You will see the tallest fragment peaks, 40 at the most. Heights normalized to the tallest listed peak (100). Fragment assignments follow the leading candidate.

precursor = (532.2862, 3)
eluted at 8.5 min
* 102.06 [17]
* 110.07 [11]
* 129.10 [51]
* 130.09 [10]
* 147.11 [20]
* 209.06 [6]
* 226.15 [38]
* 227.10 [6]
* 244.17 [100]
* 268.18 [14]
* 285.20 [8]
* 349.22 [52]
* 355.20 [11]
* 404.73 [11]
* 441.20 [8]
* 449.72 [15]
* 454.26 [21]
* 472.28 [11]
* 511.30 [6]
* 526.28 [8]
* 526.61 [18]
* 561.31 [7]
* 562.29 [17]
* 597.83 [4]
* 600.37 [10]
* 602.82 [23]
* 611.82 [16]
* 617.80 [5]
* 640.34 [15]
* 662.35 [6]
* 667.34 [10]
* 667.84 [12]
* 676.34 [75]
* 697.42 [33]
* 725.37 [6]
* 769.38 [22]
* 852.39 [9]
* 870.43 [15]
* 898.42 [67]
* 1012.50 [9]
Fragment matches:
- 147.11: y1 +K
- 244.17: y2 +P
- 472.28: y4 +VE
- 600.37: y5 +K
- 697.42: y6 +P
- 349.22: y6²⁺
- 285.20: b2 +KR
- 511.30: b4 +PE
- 640.34: b5 +E
- 769.38: b6 +E
- 898.42: b7 +E
- 449.72: b7²⁺
- 562.29: b9²⁺ +PK
- 611.82: b10²⁺ +V
- 676.34: b11²⁺ +E
- 129.10: y1-H2O
- 130.09: y1-NH3
- 226.15: y2-H2O
- 355.20: y3-H2O
- 454.26: y4-H2O
- 404.73: y7-H2O²⁺
- 268.18: b2-NH3
- 441.20: b7-NH3²⁺
- 602.82: b10-H2O²⁺
- 667.34: b11-H2O²⁺
- 667.84: b11-NH3²⁺
- 870.43: a7
- 526.28: parent-H2O³⁺
- 526.61: parent-NH3³⁺
- 227.10: internal PE
- 102.06: Imm-E
Top candidate: KRPEEEEPKVEPK
Conf.: 99%
Alternatives: none found
Mods: none; Precursor error: +0.3 ppm; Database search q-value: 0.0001; Order not fixed by the main ion series: K1-R2, P3-E4

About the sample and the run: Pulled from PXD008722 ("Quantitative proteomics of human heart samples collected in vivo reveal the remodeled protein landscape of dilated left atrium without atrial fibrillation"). The specimen is from Homo sapiens. Sample details: material: right atrium biopsy; clinical group: mitral valve regurgitation; fraction: 5. Protease for the digest: trypsin. Peptides were fragmented with HCD and the spectra were recorded on Q Exactive.